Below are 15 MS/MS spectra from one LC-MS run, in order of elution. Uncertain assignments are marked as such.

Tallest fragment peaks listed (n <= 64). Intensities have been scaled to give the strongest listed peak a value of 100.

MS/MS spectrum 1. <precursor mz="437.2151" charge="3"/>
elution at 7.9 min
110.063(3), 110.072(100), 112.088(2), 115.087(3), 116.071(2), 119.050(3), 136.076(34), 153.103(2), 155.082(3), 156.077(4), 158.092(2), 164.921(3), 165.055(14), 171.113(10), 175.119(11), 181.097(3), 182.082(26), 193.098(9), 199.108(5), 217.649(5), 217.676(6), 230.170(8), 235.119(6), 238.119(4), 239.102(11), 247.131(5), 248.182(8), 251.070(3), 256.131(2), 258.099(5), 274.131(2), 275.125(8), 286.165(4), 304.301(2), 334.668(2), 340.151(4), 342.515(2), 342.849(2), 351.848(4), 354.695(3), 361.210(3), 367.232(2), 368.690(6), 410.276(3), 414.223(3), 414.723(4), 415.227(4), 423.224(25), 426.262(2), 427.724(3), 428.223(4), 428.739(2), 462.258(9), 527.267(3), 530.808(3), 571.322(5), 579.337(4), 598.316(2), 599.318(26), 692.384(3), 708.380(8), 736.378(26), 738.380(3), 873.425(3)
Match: [TMT6plex]-MTHHHPTGY
Posterior probability: 99%
Other candidates: none found
Organism: Rattus norvegicus | Specificity: one end was not made by the enzyme
Fragment assignments: imm(H) = 110.07; imm(Y) = 136.08; int. PT-CO = 171.11; int. PT-H2O = 181.10; y1+ = 182.08; int. PT = 199.11; cleaved tag = 230.17; int. HP = 235.12; int. PTG-H2O = 238.12; y2+ = 239.10; int. HH-CO = 247.13; int. PTG = 256.13; int. HH = 275.13; y3+ = 340.15; b1+ = 361.21; b4++ = 368.69; b5-H2O++ = 428.22; b2+ = 462.26; b7-H2O++ = 527.27; a3+ = 571.32; b3+ = 599.32; a4+ = 708.38; b4+ = 736.38; b5+ = 873.43

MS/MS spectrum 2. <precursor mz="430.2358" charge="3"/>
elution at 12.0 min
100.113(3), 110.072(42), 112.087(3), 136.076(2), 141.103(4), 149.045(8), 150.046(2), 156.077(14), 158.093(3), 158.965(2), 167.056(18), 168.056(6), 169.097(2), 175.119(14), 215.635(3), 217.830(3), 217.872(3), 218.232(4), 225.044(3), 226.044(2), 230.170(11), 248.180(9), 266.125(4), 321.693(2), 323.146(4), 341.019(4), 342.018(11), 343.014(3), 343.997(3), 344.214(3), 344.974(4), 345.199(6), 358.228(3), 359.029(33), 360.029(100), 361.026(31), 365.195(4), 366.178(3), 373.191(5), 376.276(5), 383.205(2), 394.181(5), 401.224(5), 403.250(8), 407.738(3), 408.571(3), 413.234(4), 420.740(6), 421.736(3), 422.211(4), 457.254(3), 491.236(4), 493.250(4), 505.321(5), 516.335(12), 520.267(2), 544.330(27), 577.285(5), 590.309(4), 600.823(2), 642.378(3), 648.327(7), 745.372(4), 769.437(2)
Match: [TMT6plex]-GGSLPAGHQVH
Posterior probability: 99%
Other candidates: none found
Organism: Rattus norvegicus | Specificity: one end was not made by the enzyme
Fragment assignments: imm(H) = 110.07; y1+ = 156.08; cleaved tag = 230.17; int. AGH = 266.13; int. GHQ = 323.15; b2+ = 344.21; y3-H2O+ = 365.20; y3-NH3+ = 366.18; y7++ = 373.19; y3+ = 383.21; int. AGHQ = 394.18; a3+ = 403.25; b3-H2O+ = 413.23; int. PAGHQ = 491.24; y10-NH3++ = 493.25; a4+ = 516.34; y4+ = 520.27; b4+ = 544.33; y5+ = 577.29; int. PAGHQV = 590.31; y6+ = 648.33; y7+ = 745.37; b7+ = 769.44

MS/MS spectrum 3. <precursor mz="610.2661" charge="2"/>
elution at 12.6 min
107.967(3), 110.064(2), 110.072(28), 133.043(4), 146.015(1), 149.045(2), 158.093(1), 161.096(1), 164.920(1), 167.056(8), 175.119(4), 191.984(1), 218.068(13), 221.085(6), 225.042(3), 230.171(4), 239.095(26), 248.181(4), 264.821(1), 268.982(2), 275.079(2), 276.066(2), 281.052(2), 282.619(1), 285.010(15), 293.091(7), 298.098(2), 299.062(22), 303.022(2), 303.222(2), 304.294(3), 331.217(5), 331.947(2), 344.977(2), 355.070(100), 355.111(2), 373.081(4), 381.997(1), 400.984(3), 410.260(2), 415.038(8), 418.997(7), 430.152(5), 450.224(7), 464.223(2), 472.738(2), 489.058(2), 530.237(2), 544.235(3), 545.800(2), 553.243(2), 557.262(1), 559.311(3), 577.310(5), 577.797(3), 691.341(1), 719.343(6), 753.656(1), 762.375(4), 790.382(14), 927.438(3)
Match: [TMT6plex]-TPMC[Carbamidomethyl]AHC[Carbamidomethyl]N
Posterior probability: 99%
Other candidates: none found
Specificity: one end was not made by the enzyme
Fragment assignments: imm(H) = 110.07; imm(C(cam)) = 133.04; cleaved tag = 230.17; y2-H2O+ = 275.08; y2-NH3+ = 276.07; y2+ = 293.09; a1+ = 303.22; b1+ = 331.22; b2-H2O+ = 410.26; y3+ = 430.15; b6++ = 464.22; b7++ = 544.24; b3+ = 559.31; b4+ = 719.34; b5+ = 790.38; b6+ = 927.44

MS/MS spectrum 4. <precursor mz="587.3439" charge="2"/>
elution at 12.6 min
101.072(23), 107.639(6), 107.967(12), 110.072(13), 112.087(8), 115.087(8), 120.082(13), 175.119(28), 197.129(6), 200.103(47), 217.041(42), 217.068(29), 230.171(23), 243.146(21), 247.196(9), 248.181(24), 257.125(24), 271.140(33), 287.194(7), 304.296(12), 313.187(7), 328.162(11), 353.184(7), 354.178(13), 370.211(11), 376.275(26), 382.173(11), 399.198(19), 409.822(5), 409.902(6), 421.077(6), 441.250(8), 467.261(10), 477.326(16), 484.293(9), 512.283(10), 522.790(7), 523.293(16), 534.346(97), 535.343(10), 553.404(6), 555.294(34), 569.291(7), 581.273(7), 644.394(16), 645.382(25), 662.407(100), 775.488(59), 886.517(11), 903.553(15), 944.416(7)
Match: AAGAQIQGTK[TMT6plex]
Posterior probability: 99%
Other candidates: none found
Organism: Rattus norvegicus
Fragment assignments: imm(Q) = 101.07; a2+ = 115.09; b3+ = 200.10; cleaved tag = 230.17; a4+ = 243.15; int. GAQ = 257.13; b4+ = 271.14; int. AQI = 313.19; int. AGAQ = 328.16; int. QIQ = 370.21; y1+ = 376.28; b5-NH3+ = 382.17; b5+ = 399.20; y2+ = 477.33; b6+ = 512.28; y3+ = 534.35; y4-H2O+ = 644.39; y4-NH3+ = 645.38; y4+ = 662.41; y5+ = 775.49; y6-NH3+ = 886.52; y6+ = 903.55

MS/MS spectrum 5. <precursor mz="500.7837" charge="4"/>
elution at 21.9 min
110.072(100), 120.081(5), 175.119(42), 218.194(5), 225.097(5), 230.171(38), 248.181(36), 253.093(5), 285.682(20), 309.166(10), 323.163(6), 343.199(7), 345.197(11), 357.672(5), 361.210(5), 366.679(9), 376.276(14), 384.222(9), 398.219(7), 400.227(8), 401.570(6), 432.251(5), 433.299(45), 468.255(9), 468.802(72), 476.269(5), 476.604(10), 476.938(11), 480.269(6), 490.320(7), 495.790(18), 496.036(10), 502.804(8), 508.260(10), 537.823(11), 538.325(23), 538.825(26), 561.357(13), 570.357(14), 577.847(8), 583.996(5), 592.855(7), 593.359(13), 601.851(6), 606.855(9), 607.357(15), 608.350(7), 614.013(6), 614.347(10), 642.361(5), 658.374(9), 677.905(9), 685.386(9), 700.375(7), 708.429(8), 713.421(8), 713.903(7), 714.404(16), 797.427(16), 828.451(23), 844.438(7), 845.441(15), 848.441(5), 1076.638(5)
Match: [TMT6plex]-DYHSLK[TMT6plex]PSAAAPQR picked at isotope +1
Posterior probability: 99%
Other candidates: none found
Organism: Rattus norvegicus
Fragment assignments: imm(H) = 110.07; y1+ = 175.12; cleaved tag = 230.17; b3++ = 323.16; b1+ = 345.20; b4-H2O++ = 357.67; b4++ = 366.68; y3+ = 400.23; b6+++ = 401.57; a2+ = 480.27; precursor-H2O++++ = 496.04; b2+ = 508.26; y9++ = 577.85; b6++ = 601.85; y11++ = 677.91; b8-NH3++ = 685.39; y7+ = 700.38; y8+ = 797.43; b5+ = 845.44

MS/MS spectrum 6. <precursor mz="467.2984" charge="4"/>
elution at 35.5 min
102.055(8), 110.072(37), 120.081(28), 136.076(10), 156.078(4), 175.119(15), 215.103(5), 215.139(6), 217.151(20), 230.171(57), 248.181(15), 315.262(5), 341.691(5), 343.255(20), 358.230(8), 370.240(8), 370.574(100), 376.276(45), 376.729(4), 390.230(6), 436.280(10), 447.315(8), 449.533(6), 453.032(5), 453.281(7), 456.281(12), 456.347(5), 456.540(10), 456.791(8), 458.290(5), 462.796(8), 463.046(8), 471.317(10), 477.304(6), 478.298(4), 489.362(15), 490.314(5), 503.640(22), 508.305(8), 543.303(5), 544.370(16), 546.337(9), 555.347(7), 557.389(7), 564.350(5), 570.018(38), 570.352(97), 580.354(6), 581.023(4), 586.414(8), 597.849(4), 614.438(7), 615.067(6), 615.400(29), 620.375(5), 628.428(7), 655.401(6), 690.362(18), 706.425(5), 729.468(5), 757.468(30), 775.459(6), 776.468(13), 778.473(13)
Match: no reliable match

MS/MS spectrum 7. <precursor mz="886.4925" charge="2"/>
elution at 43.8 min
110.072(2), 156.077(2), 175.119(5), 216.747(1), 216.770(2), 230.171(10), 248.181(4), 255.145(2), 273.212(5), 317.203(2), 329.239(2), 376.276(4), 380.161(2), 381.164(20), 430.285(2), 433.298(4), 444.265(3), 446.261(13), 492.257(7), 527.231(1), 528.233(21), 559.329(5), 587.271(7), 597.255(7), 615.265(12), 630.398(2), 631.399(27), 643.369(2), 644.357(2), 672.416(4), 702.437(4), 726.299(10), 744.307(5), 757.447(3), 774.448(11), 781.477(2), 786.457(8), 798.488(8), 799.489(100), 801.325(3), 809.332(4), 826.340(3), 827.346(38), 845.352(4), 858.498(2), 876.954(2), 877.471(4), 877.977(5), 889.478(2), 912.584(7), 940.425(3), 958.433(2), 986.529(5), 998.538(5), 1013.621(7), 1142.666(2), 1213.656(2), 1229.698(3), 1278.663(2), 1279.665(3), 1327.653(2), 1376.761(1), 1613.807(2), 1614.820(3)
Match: [TMT6plex]-SLELNPN[Deamidated]NSTALLR
Posterior probability: 90%
Other candidates: none found
Organism: Rattus norvegicus
Fragment assignments: y1+ = 175.12; cleaved tag = 230.17; b1+ = 317.20; b2+ = 430.29; b3+ = 559.33; b4+ = 672.42; y7+ = 774.45; b5+ = 786.46; precursor-NH3++ = 877.98; y8+ = 889.48; y9+ = 986.53; b7+ = 998.54; y11+ = 1213.66

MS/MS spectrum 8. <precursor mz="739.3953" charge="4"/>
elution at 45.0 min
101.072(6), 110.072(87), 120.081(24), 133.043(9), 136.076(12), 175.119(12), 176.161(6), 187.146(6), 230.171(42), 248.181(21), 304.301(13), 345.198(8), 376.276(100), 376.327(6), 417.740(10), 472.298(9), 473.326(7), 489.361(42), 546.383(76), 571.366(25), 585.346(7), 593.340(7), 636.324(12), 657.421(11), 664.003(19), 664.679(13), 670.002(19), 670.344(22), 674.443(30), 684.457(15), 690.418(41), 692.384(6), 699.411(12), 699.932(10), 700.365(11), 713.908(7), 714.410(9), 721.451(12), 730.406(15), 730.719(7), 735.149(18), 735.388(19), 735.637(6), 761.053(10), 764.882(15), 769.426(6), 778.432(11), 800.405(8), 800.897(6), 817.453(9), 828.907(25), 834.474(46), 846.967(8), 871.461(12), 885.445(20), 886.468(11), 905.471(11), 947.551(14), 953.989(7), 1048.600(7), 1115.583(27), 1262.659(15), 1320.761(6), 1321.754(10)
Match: [TMT6plex]-ELVLSNN[Deamidated]DFHEAGIHTLC[Carbamidomethyl]QGLK[TMT6plex]
Posterior probability: 50%
Other candidates: [TMT6plex]-ELVLSN[Deamidated]NDFHEAGIHTLC[Carbamidomethyl]QGLK[TMT6plex] - 45%
These differ only in where the modification sits.
Organism: Rattus norvegicus
Fragment assignments (best match): imm(Q) = 101.07; imm(H) = 110.07; imm(F) = 120.08; imm(C(cam)) = 133.04; cleaved tag = 230.17; y1+ = 376.28; y5++ = 417.74; b2+ = 472.30; y2+ = 489.36; y3+ = 546.38; b3+ = 571.37; y8++ = 593.34; b15+++ = 636.32; y4-NH3+ = 657.42; b16+++ = 670.00; y4+ = 674.44; b4+ = 684.46; b10++ = 700.37; y11++ = 713.91; y11++ isotope = 714.41; precursor-NH3++++ = 735.15; b18+++ = 761.05; b11++ = 764.88; y12-H2O++ = 769.43; y12++ = 778.43; b12++ = 800.41; y5-NH3+ = 817.45; b13++ = 828.91; y5+ = 834.47; y13++ = 846.97; b14++ = 885.45; y6+ = 947.55; b15++ = 953.99; y7+ = 1048.60; b8+ = 1115.58; b9+ = 1262.66

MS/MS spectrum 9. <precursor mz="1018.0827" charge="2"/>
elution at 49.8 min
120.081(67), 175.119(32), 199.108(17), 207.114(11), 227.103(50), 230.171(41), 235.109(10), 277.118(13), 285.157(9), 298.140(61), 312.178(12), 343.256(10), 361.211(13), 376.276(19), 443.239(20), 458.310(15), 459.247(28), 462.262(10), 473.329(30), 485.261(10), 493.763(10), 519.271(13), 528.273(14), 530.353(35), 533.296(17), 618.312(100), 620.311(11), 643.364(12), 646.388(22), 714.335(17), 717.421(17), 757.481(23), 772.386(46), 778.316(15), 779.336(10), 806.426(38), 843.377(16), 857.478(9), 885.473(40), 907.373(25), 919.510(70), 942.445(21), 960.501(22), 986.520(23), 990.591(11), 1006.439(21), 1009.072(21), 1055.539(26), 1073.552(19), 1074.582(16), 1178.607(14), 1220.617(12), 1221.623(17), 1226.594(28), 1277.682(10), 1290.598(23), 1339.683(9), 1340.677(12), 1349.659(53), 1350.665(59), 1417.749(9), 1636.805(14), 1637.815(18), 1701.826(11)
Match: [TMT6plex]-MTALAQDFAVNLGPK[TMT6plex] picked at isotope +1
Posterior probability: 99%
Other candidates: none found
Organism: Rattus norvegicus
Fragment assignments: imm(F) = 120.08; cleaved tag = 230.17; int. AVN = 285.16; b1+ = 361.21; y1+ = 376.28; b2+ = 462.26; y2+ = 473.33; y3+ = 530.35; b3+ = 533.30; b4+ = 646.39; b5+ = 717.42; y5+ = 757.48; b7+ = 960.50; precursor-NH3++ = 1009.07; b9+ = 1178.61; b10+ = 1277.68

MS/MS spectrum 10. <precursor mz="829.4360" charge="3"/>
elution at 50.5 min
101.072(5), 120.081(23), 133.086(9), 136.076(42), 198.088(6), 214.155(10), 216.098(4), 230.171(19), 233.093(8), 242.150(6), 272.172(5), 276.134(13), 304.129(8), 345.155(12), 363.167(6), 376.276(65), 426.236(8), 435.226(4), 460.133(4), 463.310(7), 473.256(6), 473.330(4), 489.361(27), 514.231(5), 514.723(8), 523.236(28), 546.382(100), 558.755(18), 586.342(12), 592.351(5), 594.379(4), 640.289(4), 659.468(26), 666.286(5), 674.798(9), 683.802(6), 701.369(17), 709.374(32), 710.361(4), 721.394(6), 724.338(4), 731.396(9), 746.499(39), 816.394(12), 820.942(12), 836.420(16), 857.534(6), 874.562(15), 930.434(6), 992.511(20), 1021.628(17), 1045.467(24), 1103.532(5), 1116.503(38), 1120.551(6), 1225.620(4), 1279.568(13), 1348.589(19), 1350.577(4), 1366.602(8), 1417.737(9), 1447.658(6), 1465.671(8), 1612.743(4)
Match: [TMT6plex]-QDLN[Deamidated]DNDAYSVFQSIGLK[TMT6plex]
Posterior probability: 99%
Other candidates: none found
Fragment assignments: imm(Q) = 101.07; imm(F) = 120.08; imm(Y) = 136.08; int. QS-H2O = 198.09; int. QS = 216.10; cleaved tag = 230.17; int. FQ = 276.13; int. FQS-H2O = 345.16; int. FQS = 363.17; y1+ = 376.28; int. N[Deamidated]DND = 460.13; b2+ = 473.26; y2+ = 489.36; y3+ = 546.38; b3+ = 586.34; y4+ = 659.47; b4+ = 701.37; y17+++ = 710.36; y5+ = 746.50; b5+ = 816.39; y6-NH3+ = 857.53; y6+ = 874.56; b6+ = 930.43; y7+ = 1021.63; b7+ = 1045.47; b8+ = 1116.50; b9+ = 1279.57; b10-H2O+ = 1348.59; b10+ = 1366.60; b11-H2O+ = 1447.66; b11+ = 1465.67; b12+ = 1612.74

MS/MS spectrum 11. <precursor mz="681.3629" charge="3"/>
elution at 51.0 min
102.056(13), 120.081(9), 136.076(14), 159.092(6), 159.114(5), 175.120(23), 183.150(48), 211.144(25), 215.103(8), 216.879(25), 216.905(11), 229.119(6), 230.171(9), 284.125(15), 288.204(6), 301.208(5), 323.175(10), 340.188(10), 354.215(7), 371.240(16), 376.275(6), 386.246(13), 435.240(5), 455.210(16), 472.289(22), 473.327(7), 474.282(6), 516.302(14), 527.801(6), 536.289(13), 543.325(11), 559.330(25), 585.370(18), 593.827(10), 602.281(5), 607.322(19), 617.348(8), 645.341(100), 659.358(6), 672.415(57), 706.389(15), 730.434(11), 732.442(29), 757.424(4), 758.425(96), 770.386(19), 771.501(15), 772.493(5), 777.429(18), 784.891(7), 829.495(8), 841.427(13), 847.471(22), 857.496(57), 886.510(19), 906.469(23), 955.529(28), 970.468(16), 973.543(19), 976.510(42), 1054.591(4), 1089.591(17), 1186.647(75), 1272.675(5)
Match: [TMT6plex]-TVEIVDSVEAYATM[Oxidation]LR
Posterior probability: 99%
Other candidates: none found
Organism: Rattus norvegicus | Specificity: one end was not made by the enzyme
Fragment assignments: imm(E) = 102.06; imm(Y) = 136.08; y1+ = 175.12; cleaved tag = 230.17; y2+ = 288.20; y3-CH4SO+ = 371.24; y3+ = 435.24; y4-CH4SO+ = 472.29; y4+ = 536.29; y5-CH4SO+ = 543.33; b3+ = 559.33; y5+ = 607.32; b4+ = 672.42; y6-CH4SO+ = 706.39; y6+ = 770.39; y7-CH4SO+ = 777.43; y7+ = 841.43; b6+ = 886.51; y8-CH4SO+ = 906.47; b7-H2O+ = 955.53; y8+ = 970.47; b7+ = 973.54

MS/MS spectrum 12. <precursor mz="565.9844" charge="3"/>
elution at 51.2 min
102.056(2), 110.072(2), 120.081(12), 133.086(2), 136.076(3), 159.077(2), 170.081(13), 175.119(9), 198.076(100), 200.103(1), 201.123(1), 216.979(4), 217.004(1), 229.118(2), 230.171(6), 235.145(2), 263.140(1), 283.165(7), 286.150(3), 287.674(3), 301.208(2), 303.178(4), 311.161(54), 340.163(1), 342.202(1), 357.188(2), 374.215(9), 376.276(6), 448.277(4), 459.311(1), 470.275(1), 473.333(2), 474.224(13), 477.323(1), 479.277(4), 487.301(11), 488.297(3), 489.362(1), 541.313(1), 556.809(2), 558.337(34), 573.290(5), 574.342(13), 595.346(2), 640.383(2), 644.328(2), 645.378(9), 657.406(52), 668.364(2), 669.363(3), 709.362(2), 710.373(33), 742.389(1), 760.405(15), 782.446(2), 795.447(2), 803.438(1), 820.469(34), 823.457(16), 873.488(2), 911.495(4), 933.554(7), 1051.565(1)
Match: [TMT6plex]-AFFDLIDAD[Dehydrated]TK[TMT6plex]
Posterior probability: 70%
Other candidates: [TMT6plex]-AFFDLIDADT[Dehydrated]K[TMT6plex] - 20%
These differ only in where the modification sits.
Organism: Rattus norvegicus
Fragment assignments (best match): imm(F) = 120.08; cleaved tag = 230.17; y3++ = 287.67; b1+ = 301.21; int. DLI = 342.20; y1+ = 376.28; b2+ = 448.28; y2-H2O+ = 459.31; y2+ = 477.32; y3+ = 574.34; b3+ = 595.35; y4+ = 645.38; b4+ = 710.37; y5-H2O+ = 742.39; y5+ = 760.41; b5+ = 823.46; y6+ = 873.49; b7+ = 1051.57

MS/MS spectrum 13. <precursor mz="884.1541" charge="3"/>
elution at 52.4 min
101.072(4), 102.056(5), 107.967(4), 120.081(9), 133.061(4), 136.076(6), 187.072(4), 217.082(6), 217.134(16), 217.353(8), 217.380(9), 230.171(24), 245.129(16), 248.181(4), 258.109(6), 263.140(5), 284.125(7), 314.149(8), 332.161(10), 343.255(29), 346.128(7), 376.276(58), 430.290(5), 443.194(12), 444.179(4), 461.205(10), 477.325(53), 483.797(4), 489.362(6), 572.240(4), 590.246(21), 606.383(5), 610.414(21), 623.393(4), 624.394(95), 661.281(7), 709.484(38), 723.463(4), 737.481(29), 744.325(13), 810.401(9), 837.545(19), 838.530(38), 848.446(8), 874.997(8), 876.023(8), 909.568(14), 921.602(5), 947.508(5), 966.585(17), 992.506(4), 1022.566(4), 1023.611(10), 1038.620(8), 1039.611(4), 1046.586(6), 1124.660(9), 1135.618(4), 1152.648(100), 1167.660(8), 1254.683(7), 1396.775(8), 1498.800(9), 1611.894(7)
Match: [TMT6plex]-LPGLVQEGEPFSEEATLFTK[TMT6plex]
Posterior probability: 99%
Other candidates: none found
Organism: Rattus norvegicus | Specificity: one end was not made by the enzyme
Fragment assignments: imm(Q) = 101.07; imm(E) = 102.06; imm(F) = 120.08; int. EG = 187.07; int. SE = 217.08; int. PF-CO = 217.13; cleaved tag = 230.17; int. PF = 245.13; int. QE = 258.11; int. GEP = 284.13; int. PFS-H2O = 314.15; int. PFS = 332.16; b1+ = 343.26; int. SEE = 346.13; y1+ = 376.28; int. EPFS = 461.21; y2+ = 477.33; int. PFSEE = 590.25; y3-H2O+ = 606.38; b4+ = 610.41; y3+ = 624.39; int. PFSEEA = 661.28; b5+ = 709.48; y4+ = 737.48; b6+ = 837.55; y5+ = 838.53; y6+ = 909.57; b7+ = 966.59; b8+ = 1023.61; y7+ = 1038.62; a9+ = 1124.66; b9-NH3+ = 1135.62; b9+ = 1152.65; y8+ = 1167.66; y9+ = 1254.68; b11+ = 1396.78; y11+ = 1498.80

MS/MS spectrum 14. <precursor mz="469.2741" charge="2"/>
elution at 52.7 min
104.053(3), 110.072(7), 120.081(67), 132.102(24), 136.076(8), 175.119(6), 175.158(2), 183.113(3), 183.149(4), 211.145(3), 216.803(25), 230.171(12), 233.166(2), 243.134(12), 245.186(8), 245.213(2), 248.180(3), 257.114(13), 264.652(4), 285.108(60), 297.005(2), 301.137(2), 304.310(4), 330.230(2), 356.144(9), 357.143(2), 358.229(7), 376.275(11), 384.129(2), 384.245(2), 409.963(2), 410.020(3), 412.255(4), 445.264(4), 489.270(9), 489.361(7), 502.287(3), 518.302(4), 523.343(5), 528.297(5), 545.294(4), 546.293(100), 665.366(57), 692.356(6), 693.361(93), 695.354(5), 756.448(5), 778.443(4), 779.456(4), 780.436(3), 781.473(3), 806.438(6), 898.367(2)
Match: [TMT6plex]-GAMGFIL
Posterior probability: 45%
Other candidates: [TMT6plex]-GAMGFLL - 45%
Mass alone cannot separate the I and L versions.
Fragment assignments (best match): imm(M) = 104.05; imm(F) = 120.08; y1+ = 132.10; cleaved tag = 230.17; y2+ = 245.19; a2+ = 330.23; b2+ = 358.23; b3+ = 489.27; b4+ = 546.29; a5+ = 665.37; b5+ = 693.36; b6+ = 806.44

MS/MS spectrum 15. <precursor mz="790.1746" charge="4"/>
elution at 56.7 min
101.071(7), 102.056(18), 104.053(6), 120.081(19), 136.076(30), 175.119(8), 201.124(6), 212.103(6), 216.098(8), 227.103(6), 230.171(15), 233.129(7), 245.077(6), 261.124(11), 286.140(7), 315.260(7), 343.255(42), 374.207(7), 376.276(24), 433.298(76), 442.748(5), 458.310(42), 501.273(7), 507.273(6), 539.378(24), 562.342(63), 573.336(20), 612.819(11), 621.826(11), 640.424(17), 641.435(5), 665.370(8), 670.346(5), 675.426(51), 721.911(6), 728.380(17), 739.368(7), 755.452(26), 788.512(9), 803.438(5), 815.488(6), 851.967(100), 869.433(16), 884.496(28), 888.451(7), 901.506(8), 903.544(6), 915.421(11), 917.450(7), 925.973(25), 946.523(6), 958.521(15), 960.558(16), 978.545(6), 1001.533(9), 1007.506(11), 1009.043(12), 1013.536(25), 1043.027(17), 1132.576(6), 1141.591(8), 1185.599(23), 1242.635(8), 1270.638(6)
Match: not identified

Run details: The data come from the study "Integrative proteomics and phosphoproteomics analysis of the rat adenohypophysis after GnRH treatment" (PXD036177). The material is from Rattus norvegicus. The study asks how gonadotropin-releasing hormone (GnRH) stimulation changes protein abundance and protein phosphorylation in the rat adenohypophysis, in relation to FSH synthesis and secretion. Male rats received a GnRH analog (gonadorelin) or served as negative controls, three pooled replicates per group. Samples were TMT-labelled, combined, fractionated by high-pH HPLC and analysed for the proteome and an IMAC-enriched phosphoproteome. Recorded for this sample: material: adenohypophysis; multiplexed conditions: negative control and GnRH (gonadorelin) treated. Protease used: trypsin. These are HCD spectra acquired on Q Exactive HF.